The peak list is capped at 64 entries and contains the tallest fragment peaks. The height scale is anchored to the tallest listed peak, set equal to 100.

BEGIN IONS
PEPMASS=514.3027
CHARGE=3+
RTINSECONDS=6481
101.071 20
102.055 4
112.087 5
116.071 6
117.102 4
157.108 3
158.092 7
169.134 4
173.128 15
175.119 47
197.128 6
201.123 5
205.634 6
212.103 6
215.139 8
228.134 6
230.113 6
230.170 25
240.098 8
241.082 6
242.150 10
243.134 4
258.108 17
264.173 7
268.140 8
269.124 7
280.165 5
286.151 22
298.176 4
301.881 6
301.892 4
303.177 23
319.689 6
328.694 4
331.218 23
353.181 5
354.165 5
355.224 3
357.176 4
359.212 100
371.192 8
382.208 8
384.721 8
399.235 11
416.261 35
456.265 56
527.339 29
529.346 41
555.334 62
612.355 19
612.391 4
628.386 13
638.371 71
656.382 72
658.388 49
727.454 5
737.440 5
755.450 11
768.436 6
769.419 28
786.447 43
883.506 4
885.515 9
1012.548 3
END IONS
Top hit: (+229.16)-EPVTVQEILQR
How sure: 0.99
Modifications: a TMT 6/10/11-plex tag on the N-terminus; Monoisotopic mass: 1539.8823 Da; Precursor error: +2.5 ppm; Matched intensity: 90%; Backbone bonds with an ion: 10 of 10; Protein's organism: Mus musculus; Precursor neutral mass: 1539.886 Da
Fragment assignments: {"y1": 175.119, "y2": 303.177, "y3": 416.261, "y4": 529.346, "y5": 658.388, "y6": 786.447, "y7": 885.515, "b1": 359.212, "b2": 456.265, "b3": 555.334, "b4": 656.382, "b5": 755.450, "b6": 883.506, "b7": 1012.548, "y1-H2O": 157.108, "y1-NH3": 158.092, "y2-NH3": 286.151, "y3-NH3": 399.235, "y6-H2O": 768.436, "y6-NH3": 769.419, "y6-H2O^2": 384.721, "b4-H2O": 638.371, "b5-H2O": 737.440, "a1": 331.218, "a3": 527.339, "a4": 628.386, "a5": 727.454, "internal-PV-CO": 169.134, "internal-VT-CO": 173.128, "internal-PV": 197.128, "internal-VT": 201.123, "internal-EI-CO": 215.139, "internal-VQ": 228.134, "internal-QE-CO": 230.113, "internal-QE-H2O": 240.098, "internal-LQ": 242.150, "internal-EI": 243.134, "internal-QE": 258.108, "internal-PVT-H2O": 280.165, "internal-PVT": 298.176, "internal-QEI-H2O": 353.181, "internal-VQE": 357.176, "internal-QEI": 371.192, "imm Q": 101.071, "imm E": 102.055, "imm R-NH3": 112.087, "cleaved tag": 230.170}

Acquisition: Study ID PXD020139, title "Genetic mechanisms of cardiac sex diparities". The biological source of the sample is Mus musculus. Hearts lysed with or without subcellular fractionation, reduced (TCEP), alkylated (CAM), methanol/chloroform precipitated, trypsin digested, TMT 10-plex labelled (adult) or label-free (e9.5), StageTip or high-pH reversed-phase fractionated into 10 fractions, LC-MS/MS on Q Exactive HF. Experimental condition: material: heart; mixed conditions: sexes and strains or genotypes in one TMT set; fraction: 3. Digest: trypsin. Instrument: Q Exactive HF, HCD.